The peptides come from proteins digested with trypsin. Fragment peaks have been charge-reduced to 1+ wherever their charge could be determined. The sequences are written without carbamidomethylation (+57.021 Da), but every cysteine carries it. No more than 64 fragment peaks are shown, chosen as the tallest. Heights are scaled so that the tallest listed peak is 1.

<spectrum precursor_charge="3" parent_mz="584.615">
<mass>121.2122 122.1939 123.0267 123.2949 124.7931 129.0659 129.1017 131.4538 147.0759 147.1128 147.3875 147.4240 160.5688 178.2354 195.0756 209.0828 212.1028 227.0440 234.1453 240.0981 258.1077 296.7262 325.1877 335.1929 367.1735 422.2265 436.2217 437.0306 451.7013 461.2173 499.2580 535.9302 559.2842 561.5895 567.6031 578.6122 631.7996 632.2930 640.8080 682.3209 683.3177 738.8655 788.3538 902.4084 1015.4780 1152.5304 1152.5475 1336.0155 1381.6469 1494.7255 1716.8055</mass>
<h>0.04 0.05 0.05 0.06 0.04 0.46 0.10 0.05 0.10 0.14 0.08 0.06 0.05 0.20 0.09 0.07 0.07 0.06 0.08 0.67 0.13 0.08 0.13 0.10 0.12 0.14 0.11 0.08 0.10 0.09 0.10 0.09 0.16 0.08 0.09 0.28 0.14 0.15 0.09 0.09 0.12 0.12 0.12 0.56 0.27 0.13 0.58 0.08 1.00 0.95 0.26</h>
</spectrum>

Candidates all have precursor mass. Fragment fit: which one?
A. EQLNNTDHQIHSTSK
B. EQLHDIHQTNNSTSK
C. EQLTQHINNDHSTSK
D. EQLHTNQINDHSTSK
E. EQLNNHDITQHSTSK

Choice C (EQLTQHINNDHSTSK).

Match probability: 99%
Interpreted peaks: y1-H2O at 129.1017, y1 at 147.1128, y2 at 234.1453, b2-H2O at 240.0981, b2 at 258.1077, y3 at 335.1929, internal TQH at 367.1735, y4 at 422.2265, y8²⁺ at 451.7013, y12³⁺ at 461.2173, y5 at 559.2842, precursor-H2O³⁺ at 578.6122, y11-H2O²⁺ at 631.7996, y11-NH3²⁺ at 632.2930, y11²⁺ at 640.8080, y12-H2O²⁺ at 682.3209, y13-H2O²⁺ at 738.8655, y7 at 788.3538, y8 at 902.4084, y9 at 1015.4780, y10 at 1152.5475, y12 at 1381.6469, y13 at 1494.7255